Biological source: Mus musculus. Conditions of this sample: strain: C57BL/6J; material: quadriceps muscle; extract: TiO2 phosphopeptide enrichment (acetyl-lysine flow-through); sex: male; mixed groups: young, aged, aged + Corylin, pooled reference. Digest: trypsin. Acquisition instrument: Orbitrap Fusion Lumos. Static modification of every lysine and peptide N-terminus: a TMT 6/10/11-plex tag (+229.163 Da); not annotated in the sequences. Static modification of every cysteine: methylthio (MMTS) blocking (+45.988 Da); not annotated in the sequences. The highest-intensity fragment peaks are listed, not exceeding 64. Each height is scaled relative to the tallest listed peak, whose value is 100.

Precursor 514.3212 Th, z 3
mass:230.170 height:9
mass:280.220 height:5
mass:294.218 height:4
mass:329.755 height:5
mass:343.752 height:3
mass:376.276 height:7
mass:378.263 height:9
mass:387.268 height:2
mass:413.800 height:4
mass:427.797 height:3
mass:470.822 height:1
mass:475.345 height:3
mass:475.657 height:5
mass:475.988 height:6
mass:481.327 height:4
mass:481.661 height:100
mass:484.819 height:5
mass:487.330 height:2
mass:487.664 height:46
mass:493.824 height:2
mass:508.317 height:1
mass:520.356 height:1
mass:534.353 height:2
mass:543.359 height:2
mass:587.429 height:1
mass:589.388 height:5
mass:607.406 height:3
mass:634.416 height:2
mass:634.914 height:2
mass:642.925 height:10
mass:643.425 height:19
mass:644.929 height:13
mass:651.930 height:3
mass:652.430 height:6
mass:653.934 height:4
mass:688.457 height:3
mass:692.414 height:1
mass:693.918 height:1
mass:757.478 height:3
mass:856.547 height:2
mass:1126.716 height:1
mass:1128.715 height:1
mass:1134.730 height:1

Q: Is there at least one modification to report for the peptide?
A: Yes, the peptide has phosphorylation on S3.

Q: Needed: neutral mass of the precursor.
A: It comes to 1539.942 Da, via (m/z − 1.00728) × 3.

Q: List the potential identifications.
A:
1. KVS(ph)VNVK | 99%

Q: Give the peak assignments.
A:
230.170	tag ion
294.218	b1 2+
343.752	b2 2+
376.276	y1
378.263	b3-H3PO4 2+
427.797	b4-H3PO4 2+
475.345	y2
481.661	prec-H3PO4 3+
484.819	b5-H3PO4 2+
508.317	prec-H2O 3+
534.353	b6-H3PO4 2+
587.429	b1
589.388	y3
688.457	y4
757.478	y5-H3PO4
856.547	y6-H3PO4

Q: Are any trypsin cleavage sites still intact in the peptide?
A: The sequence shows 1: after K1.

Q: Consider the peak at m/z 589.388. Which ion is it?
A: mz=589.388; ion=y3; description=the last 3 residues (NVK), charge 1+